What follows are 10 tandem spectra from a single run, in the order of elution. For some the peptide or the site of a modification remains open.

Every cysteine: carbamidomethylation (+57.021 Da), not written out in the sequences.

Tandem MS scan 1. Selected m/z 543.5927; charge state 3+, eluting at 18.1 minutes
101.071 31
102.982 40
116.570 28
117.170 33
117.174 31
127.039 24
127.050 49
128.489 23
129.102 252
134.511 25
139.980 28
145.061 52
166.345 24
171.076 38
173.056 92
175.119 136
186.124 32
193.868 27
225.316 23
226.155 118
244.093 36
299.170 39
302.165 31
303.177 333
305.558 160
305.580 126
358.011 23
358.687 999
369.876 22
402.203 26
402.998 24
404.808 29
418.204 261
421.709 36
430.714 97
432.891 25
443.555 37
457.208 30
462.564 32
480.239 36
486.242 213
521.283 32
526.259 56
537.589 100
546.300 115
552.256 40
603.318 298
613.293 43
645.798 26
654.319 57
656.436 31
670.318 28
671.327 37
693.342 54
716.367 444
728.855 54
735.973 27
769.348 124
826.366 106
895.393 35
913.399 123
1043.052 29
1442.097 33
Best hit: GDAGPKGADGSP[Oxidation]GKDGAR
P(correct): 90%
Mass error: +0.8 ppm
Explained intensity: 75%
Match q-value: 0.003
Source protein: Collagen alpha-1(I) chain (Col1a1, P11087)
Protein positions: 735-752
Fragment annotation: 175.119 (y1); 303.177 (y3); 418.204 (y4); 546.300 (y5); 603.318 (y6); 302.165 (y6++); 716.367 (y7); 358.687 (y7++); 402.203 (y8++); 430.714 (y9++); 552.256 (y12++); 693.342 (y15++); 462.564 (y15+++); 728.855 (y16++); 486.242 (y16+++); 173.056 (b2); 244.093 (b3); 526.259 (b6); 654.319 (b8); 769.348 (b9); 826.366 (b10); 913.399 (b11); 457.208 (b11++); 421.709 (y9-H2O++); 895.393 (b11-H2O); 145.061 (a2); 537.589 (p-H2O+++); 171.076 (int. P[Oxidation]G); 186.124 (int. KG); 226.155 (int. PK); 299.170 (int. P[Oxidation]GK)

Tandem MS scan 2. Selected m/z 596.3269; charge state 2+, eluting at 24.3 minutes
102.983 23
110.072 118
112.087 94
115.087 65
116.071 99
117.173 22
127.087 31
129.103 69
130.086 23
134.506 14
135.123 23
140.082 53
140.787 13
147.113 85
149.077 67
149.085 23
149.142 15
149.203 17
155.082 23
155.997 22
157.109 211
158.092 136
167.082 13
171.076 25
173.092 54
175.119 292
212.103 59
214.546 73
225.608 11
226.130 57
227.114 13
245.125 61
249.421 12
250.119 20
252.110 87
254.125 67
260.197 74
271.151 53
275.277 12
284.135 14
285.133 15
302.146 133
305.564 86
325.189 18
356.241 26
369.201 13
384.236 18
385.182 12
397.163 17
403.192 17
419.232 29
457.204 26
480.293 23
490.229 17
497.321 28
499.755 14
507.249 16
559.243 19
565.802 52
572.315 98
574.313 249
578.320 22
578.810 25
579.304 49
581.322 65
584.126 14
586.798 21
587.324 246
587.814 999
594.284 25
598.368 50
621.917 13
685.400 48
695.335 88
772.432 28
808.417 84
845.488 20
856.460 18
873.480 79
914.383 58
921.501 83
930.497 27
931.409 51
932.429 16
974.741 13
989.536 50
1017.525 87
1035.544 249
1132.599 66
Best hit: RNILTSSTGSR
P(correct): 99%
Mass error: +2.1 ppm
Explained intensity: 57%
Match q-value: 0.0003
Source protein: Collagen alpha-3(VI) chain (Col6a3, E9PWQ3)
Protein positions: 1114-1124
Fragment annotation: 175.119 (y1); 507.249 (y5); 594.284 (y6); 695.335 (y7); 808.417 (y8); 921.501 (y9); 1035.544 (y10); 271.151 (b2); 384.236 (b3); 497.321 (b4); 598.368 (b5); 685.400 (b6); 772.432 (b7); 873.480 (b8); 930.497 (b9); 1017.525 (b10); 157.109 (y1-H2O); 158.092 (y1-NH3); 245.125 (y2-NH3); 302.146 (y3-NH3); 403.192 (y4-NH3); 490.229 (y5-NH3); 480.293 (b4-NH3); 856.460 (b8-NH3); 356.241 (a3); 845.488 (a8); 989.536 (a10); 587.324 (p-H2O++); 587.814 (p-NH3++); 112.087 (Imm-R-NH3)

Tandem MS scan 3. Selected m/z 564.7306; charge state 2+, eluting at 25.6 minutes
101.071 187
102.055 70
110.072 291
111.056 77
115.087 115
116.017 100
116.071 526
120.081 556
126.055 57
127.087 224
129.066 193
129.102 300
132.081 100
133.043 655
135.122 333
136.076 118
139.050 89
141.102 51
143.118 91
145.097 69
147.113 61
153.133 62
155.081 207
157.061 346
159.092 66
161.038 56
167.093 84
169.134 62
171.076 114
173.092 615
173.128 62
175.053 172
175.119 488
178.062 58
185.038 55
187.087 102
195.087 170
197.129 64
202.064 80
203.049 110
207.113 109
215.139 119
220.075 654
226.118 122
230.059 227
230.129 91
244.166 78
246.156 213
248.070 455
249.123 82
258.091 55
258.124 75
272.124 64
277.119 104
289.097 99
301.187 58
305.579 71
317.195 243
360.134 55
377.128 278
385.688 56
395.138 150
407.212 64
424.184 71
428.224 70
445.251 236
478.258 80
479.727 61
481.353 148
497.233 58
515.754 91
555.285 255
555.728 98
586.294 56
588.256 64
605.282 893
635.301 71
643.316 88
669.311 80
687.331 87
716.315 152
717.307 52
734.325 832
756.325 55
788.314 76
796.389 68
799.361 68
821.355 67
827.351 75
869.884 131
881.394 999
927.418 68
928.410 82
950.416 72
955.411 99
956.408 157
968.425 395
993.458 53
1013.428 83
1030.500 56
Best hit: CSFECQAAR
P(correct): 99%
Mass error: -1.9 ppm
Explained intensity: 49%
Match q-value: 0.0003
Source protein: Collagen alpha-1(VI) chain (Col6a1, Q04857)
Protein positions: 247-255
Fragment annotation: 175.119 (y1); 246.156 (y2); 317.195 (y3); 445.251 (y4); 605.282 (y5); 734.325 (y6); 881.394 (y7); 968.425 (y8); 248.070 (b2); 395.138 (b3); 428.224 (y4-NH3); 588.256 (y5-NH3); 716.315 (y6-H2O); 950.416 (y8-H2O); 230.059 (b2-H2O); 377.128 (b3-H2O); 133.043 (a1); 220.075 (a2); 555.728 (p-H2O++); 249.123 (int. FE-CO); 277.119 (int. FE); 289.097 (int. CQ); 360.134 (int. CQA); 101.071 (Imm-Q); 102.055 (Imm-E); 120.081 (Imm-F)

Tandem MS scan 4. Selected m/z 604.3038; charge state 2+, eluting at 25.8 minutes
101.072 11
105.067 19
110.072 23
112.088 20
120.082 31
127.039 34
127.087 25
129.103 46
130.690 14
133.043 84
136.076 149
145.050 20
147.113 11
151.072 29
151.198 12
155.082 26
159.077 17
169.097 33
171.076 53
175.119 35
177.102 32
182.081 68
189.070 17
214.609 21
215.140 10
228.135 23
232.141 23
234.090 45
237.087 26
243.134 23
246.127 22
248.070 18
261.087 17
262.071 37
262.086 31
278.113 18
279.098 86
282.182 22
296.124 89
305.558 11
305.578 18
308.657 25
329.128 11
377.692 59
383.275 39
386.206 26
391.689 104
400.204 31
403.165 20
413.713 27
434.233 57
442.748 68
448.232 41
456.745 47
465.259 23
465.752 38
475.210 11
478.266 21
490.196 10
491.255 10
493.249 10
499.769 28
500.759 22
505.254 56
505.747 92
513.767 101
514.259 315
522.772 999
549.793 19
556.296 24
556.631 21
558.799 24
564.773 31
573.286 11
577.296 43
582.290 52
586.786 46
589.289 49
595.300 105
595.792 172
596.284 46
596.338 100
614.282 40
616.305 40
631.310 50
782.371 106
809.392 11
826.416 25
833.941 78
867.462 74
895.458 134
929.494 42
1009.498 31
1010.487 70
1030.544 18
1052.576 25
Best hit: CTGRRPAINY
P(correct): 99%
Mass error: +0.2 ppm
Explained intensity: 34%
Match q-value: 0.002
Source protein: Proteoglycan 4 (Prg4, Q9JM99)
Protein positions: 930-939
Fragment annotation: 182.081 (y1); 296.124 (y2); 577.296 (y5); 262.086 (b2); 475.210 (b4); 631.310 (b5); 400.204 (b7++); 456.745 (b8++); 513.767 (b9++); 278.113 (y2-H2O); 279.098 (y2-NH3); 929.494 (y8-NH3); 1030.544 (y9-NH3); 614.282 (b5-NH3); 782.371 (b7-NH3); 391.689 (b7-NH3++); 895.458 (b8-NH3); 448.232 (b8-NH3++); 1009.498 (b9-NH3); 505.254 (b9-NH3++); 133.043 (a1); 234.090 (a2); 595.300 (p-H2O++); 595.792 (p-NH3++); 282.182 (int. PAI); 112.088 (Imm-R-NH3); 136.076 (Imm-Y)

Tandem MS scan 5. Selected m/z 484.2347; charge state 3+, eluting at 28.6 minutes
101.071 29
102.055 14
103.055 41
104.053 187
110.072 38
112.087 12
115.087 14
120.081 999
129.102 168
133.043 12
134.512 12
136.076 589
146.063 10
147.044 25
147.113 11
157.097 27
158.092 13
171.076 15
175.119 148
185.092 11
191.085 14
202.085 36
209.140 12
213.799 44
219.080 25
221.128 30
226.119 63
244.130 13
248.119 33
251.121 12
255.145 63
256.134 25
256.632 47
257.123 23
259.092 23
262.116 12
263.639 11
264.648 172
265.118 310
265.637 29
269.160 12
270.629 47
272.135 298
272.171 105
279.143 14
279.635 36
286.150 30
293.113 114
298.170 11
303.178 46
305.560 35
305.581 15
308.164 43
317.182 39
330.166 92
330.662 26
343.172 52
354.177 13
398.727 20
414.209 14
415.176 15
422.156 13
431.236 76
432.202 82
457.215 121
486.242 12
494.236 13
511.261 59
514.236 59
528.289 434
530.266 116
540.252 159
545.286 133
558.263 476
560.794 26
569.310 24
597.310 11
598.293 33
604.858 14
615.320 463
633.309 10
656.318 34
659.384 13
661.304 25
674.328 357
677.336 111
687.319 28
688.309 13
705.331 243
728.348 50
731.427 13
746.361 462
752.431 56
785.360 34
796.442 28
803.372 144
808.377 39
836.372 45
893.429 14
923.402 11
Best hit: RN[Deamidated]ANTFMSPQQR
P(correct): 90%
Mass error: +2.7 ppm
Explained intensity: 63%
Source protein: Matrix Gla protein (Mgp, P19788)
Protein positions: 38-49
Fragment annotation: 175.119 (y1); 303.178 (y2); 431.236 (y3); 528.289 (y4); 264.648 (y4++); 615.320 (y5); 308.164 (y5++); 746.361 (y6); 893.429 (y7); 432.202 (y11+++); 272.135 (b2); 343.172 (b3); 457.215 (b4); 558.263 (b5); 279.635 (b5++); 705.331 (b6); 836.372 (b7); 923.402 (b8); 158.092 (y1-NH3); 286.150 (y2-NH3); 414.209 (y3-NH3); 511.261 (y4-NH3); 256.134 (y4-NH3++); 597.310 (y5-H2O); 598.293 (y5-NH3); 728.348 (y6-H2O); 540.252 (b5-H2O); 270.629 (b5-H2O++); 687.319 (b6-H2O); 688.309 (b6-NH3); 530.266 (a5); 677.336 (a6); 808.377 (a7); 157.097 (int. SP-CO); 185.092 (int. SP); 191.085 (int. MS-CO); 219.080 (int. MS); 226.119 (int. PQ); 257.123 (int. QQ); 354.177 (int. PQQ); 101.071 (Imm-Q); 104.053 (Imm-M); 112.087 (Imm-R-NH3); 120.081 (Imm-F)

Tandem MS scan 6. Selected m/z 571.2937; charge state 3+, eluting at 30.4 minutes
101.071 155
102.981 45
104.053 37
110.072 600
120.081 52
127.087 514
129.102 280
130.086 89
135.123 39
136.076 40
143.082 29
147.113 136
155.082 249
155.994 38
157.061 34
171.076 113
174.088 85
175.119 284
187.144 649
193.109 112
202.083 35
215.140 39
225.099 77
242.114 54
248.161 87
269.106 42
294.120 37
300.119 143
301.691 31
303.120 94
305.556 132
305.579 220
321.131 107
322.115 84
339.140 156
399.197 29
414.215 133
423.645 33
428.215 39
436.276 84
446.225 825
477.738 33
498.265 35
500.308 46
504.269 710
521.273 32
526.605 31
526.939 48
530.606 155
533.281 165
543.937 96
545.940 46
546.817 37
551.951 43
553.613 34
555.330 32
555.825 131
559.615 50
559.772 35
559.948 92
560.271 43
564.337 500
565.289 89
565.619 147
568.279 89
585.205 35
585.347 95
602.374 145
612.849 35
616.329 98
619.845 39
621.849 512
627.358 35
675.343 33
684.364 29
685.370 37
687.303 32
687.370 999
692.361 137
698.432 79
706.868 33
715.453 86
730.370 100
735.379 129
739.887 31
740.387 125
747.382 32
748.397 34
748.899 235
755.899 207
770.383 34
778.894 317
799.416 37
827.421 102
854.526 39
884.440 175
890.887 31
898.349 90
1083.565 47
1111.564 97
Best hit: NSHMDQQGVISAIRR
P(correct): 99%
Mass error: +0.5 ppm
Explained intensity: 45%
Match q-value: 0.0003
Source protein: Collagen alpha-3(VI) chain (Col6a3, E9PWQ3)
Protein positions: 1080-1094
Fragment annotation: 175.119 (y1); 602.374 (y5); 301.691 (y5++); 715.453 (y6); 436.276 (y8++); 500.308 (y9++); 564.337 (y10++); 621.849 (y11++); 687.370 (y12++); 755.899 (y13++); 504.269 (y13+++); 799.416 (y14++); 533.281 (y14+++); 202.083 (b2); 339.140 (b3); 585.205 (b5); 898.349 (b8); 585.347 (y5-NH3); 698.432 (y6-NH3); 854.526 (y8-NH3); 555.330 (y10-H2O++); 555.825 (y10-NH3++); 612.849 (y11-H2O++); 747.382 (y13-NH3++); 321.131 (b3-H2O); 322.115 (b3-NH3); 174.088 (a2); 565.289 (p-H2O+++); 565.619 (p-NH3+++); 101.071 (Imm-Q); 104.053 (Imm-M); 110.072 (Imm-H)

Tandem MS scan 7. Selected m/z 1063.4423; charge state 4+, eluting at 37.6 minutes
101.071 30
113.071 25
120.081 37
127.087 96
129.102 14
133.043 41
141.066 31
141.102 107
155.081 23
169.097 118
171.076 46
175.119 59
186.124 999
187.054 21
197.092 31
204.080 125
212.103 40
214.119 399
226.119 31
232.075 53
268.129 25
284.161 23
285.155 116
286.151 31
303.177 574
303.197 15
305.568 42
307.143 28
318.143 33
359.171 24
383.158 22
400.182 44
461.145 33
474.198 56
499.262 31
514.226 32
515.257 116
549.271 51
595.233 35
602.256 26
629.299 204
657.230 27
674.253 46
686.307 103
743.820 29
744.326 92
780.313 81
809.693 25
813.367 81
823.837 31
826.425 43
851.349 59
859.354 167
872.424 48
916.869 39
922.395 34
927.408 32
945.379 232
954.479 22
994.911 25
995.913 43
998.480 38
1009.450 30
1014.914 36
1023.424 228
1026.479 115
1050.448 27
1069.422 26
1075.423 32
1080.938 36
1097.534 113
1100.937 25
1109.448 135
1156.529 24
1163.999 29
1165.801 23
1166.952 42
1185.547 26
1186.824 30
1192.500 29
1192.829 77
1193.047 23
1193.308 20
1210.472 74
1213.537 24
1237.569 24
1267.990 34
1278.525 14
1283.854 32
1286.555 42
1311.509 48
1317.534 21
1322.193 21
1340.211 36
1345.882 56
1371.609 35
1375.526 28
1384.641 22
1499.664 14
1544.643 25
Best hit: NVADNCPRVPNFDQSDSDGDGVGDACDNCPQKDNPDQR at M+2
P(correct): 99%
Explained intensity: 78%
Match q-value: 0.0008
Fragment annotation: 175.119 (y1); 303.177 (y2); 515.257 (y4); 629.299 (y5); 744.326 (y6); 872.424 (y7); 1097.534 (y9); 549.271 (y9++); 1371.609 (y11); 686.307 (y11++); 743.820 (y12++); 823.837 (y13++); 859.354 (y14++); 916.869 (y15++); 945.379 (y16++); 994.911 (y17++); 1023.424 (y18++); 1080.938 (y19++); 1109.448 (y20++); 1166.952 (y21++); 1210.472 (y22++); 1267.990 (y23++); 1311.509 (y24++); 1375.526 (y25++); 1192.500 (y32+++); 1283.854 (y34+++); 1322.193 (y35+++); 1345.882 (y36+++); 214.119 (b2); 285.155 (b3); 400.182 (b4); 514.226 (b5); 674.253 (b6); 927.408 (b8); 1026.479 (b9); 1237.569 (b11); 1384.641 (b12); 1499.664 (b13); 286.151 (y2-NH3); 1014.914 (y18-NH3++); 1100.937 (y20-NH3++); 197.092 (b2-NH3); 268.129 (b3-NH3); 383.158 (b4-NH3); 657.230 (b6-NH3); 1009.450 (b9-NH3); 186.124 (a2); 998.480 (a9); 204.080 (int. AC-CO); 212.103 (int. PN); 226.119 (int. PQ); 232.075 (int. AC); 359.171 (int. PNF); 461.145 (int. ADNC); 474.198 (int. PNFD); 602.256 (int. PNFDQ); 101.071 (Imm-Q); 120.081 (Imm-F); 133.043 (Imm-C(cam)); 1192.829 (y32+++ M+1)

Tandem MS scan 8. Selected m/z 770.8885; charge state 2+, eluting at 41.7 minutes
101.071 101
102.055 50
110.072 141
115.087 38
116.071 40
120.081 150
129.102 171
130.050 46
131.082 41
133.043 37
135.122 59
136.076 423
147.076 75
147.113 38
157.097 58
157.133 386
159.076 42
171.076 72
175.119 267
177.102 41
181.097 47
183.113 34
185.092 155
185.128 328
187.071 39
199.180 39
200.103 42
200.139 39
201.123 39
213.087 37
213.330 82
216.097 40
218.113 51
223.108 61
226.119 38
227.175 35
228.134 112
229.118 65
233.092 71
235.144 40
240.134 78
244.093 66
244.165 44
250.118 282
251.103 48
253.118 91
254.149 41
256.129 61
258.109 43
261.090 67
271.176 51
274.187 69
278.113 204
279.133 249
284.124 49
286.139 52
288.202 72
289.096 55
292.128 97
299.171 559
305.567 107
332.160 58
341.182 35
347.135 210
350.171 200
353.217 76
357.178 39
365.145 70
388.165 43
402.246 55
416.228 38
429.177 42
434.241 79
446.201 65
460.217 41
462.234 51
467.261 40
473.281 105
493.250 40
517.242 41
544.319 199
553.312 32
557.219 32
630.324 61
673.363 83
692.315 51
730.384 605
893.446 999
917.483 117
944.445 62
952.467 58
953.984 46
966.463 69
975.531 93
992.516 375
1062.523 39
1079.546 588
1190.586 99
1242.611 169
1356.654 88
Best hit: AINYSVYGEAAQVR
P(correct): 99%
Mass error: -3.7 ppm
Explained intensity: 64%
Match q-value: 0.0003
Source protein: Proteoglycan 4 (Prg4, Q9JM99)
Protein positions: 936-949
Fragment annotation: 175.119 (y1); 274.187 (y2); 402.246 (y3); 473.281 (y4); 544.319 (y5); 673.363 (y6); 730.384 (y7); 893.446 (y8); 992.516 (y9); 1079.546 (y10); 1242.611 (y11); 1356.654 (y12); 185.128 (b2); 299.171 (b3); 462.234 (b4); 1062.523 (y10-NH3); 630.324 (b6-H2O); 157.133 (a2); 271.176 (a3); 434.241 (a4); 159.076 (int. GE-CO); 187.071 (int. GE); 200.103 (int. AQ); 200.139 (int. IN-CO); 223.108 (int. YS-CO); 228.134 (int. IN); 233.092 (int. YS-H2O); 250.118 (int. NY-CO); 251.103 (int. YS); 258.109 (int. GEA); 278.113 (int. NY); 332.160 (int. YSV-H2O); 347.135 (int. NYS-H2O); 350.171 (int. YSV); 365.145 (int. NYS); 101.071 (Imm-Q); 102.055 (Imm-E); 136.076 (Imm-Y)

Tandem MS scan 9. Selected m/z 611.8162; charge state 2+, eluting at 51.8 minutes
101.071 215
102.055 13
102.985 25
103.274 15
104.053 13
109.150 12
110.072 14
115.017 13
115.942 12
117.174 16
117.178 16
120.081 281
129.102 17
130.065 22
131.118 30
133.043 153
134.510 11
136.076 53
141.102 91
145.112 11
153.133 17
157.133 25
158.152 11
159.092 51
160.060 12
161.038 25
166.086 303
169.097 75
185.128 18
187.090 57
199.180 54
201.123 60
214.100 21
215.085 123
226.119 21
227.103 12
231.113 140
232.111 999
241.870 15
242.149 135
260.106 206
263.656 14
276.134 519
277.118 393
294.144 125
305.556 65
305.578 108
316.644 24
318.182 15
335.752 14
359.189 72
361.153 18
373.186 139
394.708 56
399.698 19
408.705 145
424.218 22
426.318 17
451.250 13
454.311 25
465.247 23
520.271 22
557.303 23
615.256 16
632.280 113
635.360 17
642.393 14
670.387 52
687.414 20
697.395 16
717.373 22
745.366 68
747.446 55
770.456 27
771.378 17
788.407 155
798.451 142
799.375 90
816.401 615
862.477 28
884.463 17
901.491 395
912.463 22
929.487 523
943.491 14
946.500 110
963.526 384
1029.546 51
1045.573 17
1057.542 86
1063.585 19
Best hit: CVTDRLAIQF
P(correct): 99%
Mass error: +0.2 ppm
Explained intensity: 79%
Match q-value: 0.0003
Source protein: Biglycan (Bgn, P28653)
Protein positions: 355-364
Fragment annotation: 166.086 (y1); 294.144 (y2); 747.446 (y6); 862.477 (y7); 963.526 (y8); 260.106 (b2); 361.153 (b3); 632.280 (b5); 316.644 (b5++); 745.366 (b6); 373.186 (b6++); 816.401 (b7); 408.705 (b7++); 929.487 (b8); 465.247 (b8++); 1057.542 (b9); 276.134 (y2-H2O); 277.118 (y2-NH3); 946.500 (y8-NH3); 1045.573 (y9-NH3); 615.256 (b5-NH3); 799.375 (b7-NH3); 399.698 (b7-H2O++); 912.463 (b8-NH3); 520.271 (b9-H2O++); 133.043 (a1); 232.111 (a2); 717.373 (a6); 788.407 (a7); 901.491 (a8); 1029.546 (a9); 157.133 (int. LA-CO); 185.128 (int. LA); 201.123 (int. VT); 242.149 (int. IQ); 454.311 (int. RLAI); 101.071 (Imm-Q); 120.081 (Imm-F)

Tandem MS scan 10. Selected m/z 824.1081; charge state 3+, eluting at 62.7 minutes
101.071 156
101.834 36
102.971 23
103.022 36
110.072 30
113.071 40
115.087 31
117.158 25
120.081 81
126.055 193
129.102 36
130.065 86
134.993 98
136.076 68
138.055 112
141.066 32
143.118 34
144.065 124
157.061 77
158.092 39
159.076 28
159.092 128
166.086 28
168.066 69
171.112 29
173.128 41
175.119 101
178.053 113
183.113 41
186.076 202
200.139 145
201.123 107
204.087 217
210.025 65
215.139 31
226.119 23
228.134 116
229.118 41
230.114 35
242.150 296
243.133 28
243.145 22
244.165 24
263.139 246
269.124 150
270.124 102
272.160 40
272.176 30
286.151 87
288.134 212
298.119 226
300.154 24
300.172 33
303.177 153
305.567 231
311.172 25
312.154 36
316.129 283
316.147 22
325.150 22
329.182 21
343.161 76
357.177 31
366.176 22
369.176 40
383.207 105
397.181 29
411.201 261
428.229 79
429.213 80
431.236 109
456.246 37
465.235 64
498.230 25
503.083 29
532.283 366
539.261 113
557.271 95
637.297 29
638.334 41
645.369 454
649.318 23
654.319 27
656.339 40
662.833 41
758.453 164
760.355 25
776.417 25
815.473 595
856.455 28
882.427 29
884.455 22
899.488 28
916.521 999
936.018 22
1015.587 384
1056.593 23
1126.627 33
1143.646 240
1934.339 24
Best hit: EWLQVDLGTQRQVTGIITQGAR at M+1
P(correct): 40%
Close rivals: EWLQVDLGTQ[Deamidated]RQVTGIITQGAR (confidence 35%); EWLQVDLGTQRQ[Deamidated]VTGIITQGAR (confidence 15%)
Deamidation and a 13C precursor both add about 1 Da.
Source protein: Lactadherin (Mfge8, P21956)
Protein positions: 365-386
Fragment annotation, taking the likeliest candidate: 175.119 (y1); 303.177 (y3); 431.236 (y4); 532.283 (y5); 645.369 (y6); 758.453 (y7); 815.473 (y8); 916.521 (y9); 1015.587 (y10); 1143.646 (y11); 316.129 (b2); 429.213 (b3); 557.271 (b4); 656.339 (b5); 884.455 (b7); 158.092 (y1-NH3); 286.151 (y3-NH3); 899.488 (y9-NH3); 1126.627 (y11-NH3); 298.119 (b2-H2O); 411.201 (b3-H2O); 539.261 (b4-H2O); 638.334 (b5-H2O); 288.134 (a2); 856.455 (a7); 141.066 (int. GT-H2O); 143.118 (int. LG-CO); 159.076 (int. GT); 171.112 (int. LG); 173.128 (int. VT-CO); 183.113 (int. VT-H2O); 200.139 (int. QV-CO); 201.123 (int. VT); 215.139 (int. IT); 228.134 (int. QV); 229.118 (int. DL); 230.114 (int. TQ); 242.150 (int. LQ); 272.160 (int. LGT); 272.176 (int. WL-CO); 300.172 (int. WL); 311.172 (int. QVT-H2O); 329.182 (int. QVT); 343.161 (int. QVD); 428.229 (int. WLQ); 456.246 (int. LQVD); 101.071 (Imm-Q); 159.092 (Imm-W)

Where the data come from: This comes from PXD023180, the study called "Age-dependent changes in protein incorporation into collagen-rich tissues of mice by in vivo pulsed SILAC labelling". Organism of origin: Mus musculus. Sample details: treatment: pulsed SILAC heavy lysine diet. enzyme=trypsin. How were the ions fragmented? By HCD.